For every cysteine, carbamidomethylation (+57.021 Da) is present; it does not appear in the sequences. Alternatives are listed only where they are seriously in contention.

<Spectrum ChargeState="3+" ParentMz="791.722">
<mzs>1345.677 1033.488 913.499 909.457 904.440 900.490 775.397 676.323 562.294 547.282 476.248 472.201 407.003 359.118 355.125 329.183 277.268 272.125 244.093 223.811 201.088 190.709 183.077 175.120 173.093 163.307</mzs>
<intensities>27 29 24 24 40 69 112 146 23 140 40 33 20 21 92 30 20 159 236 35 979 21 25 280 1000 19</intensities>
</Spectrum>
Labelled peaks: y1 175.120 | y4 476.248 | y5 547.282 | y6 676.323 | y7 775.397 | y8 904.440 | y9 1033.488 | b2 201.088 | b3 272.125 | b2-H2O 183.077 | a2 173.093 | int(AGD) 244.093
Candidate peptides:
1) AEAGDLDLSRPSKEEVEATAER (confidence 90%)
Elemental formula: C97H161N29O40
Calculated monoisotopic mass: 2372.1456 Da
Taxon: Sordaria macrospora

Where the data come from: The sample was prepared from Sordaria macrospora. The sample: material: mycelium, biotin affinity-enriched proteins; medium: Biomalt maize medium. Enzyme used for proteolysis: trypsin. Data acquired on Q Exactive HF. Multiply charged fragments may be listed at their singly charged m/z, since the data were charge-deconvoluted.